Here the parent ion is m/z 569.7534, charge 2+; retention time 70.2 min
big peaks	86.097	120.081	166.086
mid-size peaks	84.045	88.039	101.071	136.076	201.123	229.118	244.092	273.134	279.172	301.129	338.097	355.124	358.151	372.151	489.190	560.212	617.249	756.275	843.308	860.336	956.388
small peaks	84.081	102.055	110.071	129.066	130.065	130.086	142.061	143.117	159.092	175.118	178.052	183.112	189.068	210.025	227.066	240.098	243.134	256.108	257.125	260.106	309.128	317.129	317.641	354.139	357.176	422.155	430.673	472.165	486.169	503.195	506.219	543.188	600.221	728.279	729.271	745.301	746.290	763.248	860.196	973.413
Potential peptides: {"NWGMQQDLF": "near certain"}
Formula: C51H71N13O15S
Calculated monoisotopic mass: 1137.4913 Da
Precursor mass error: +0.8 ppm
Explained intensity: 83%
Bonds covered: 7 of 8
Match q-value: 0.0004
Observed mass: 1137.492 Da
Specificity: one end was not made by the enzyme
Residues the ladder does not order: N1-W2
What each peak is: [(84.045, "imm Q-NH3"), (86.097, "imm L/I"), (88.039, "imm D"), (101.071, "imm Q"), (120.081, "imm F"), (159.092, "imm W"), (166.086, "y(1)"), (189.068, "int(GM)"), (201.123, "int(DL-CO)"), (229.118, "int(DL)"), (244.092, "int(QD)"), (257.125, "int(QQ)"), (260.106, "int(MQ)"), (273.134, "a(2)"), (279.172, "y(2)"), (301.129, "b(2)"), (317.129, "int(GMQ)"), (357.176, "int(QDL)"), (358.151, "b(3)"), (372.151, "int(QQD)"), (472.165, "b(4)-NH3"), (489.190, "b(4)"), (503.195, "int(MQQD)"), (600.221, "b(5)-NH3"), (617.249, "b(5)"), (728.279, "b(6)-NH3"), (745.301, "b(6)"), (843.308, "b(7)-NH3"), (860.336, "b(7)"), (956.388, "b(8)-NH3"), (973.413, "b(8)")]

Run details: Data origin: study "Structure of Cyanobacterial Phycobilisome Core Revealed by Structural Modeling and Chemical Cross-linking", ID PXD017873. Derived from Synechocystis sp. PCC 6803 substr. GT-S. The study aims to model the structure of the cyanobacterial phycobilisome core and its coupling to the photosystems. Isolated phycobilisome core preparations were cross-linked with an isotope-coded cross-linker, and the cross-links were identified by mass spectrometry. The cross-link restraints were combined with homology modeling. The sample: treatment: BS3 chemical cross-linking. Protease used: trypsin. The mass spectrometer used for acquisition was Q Exactive HF.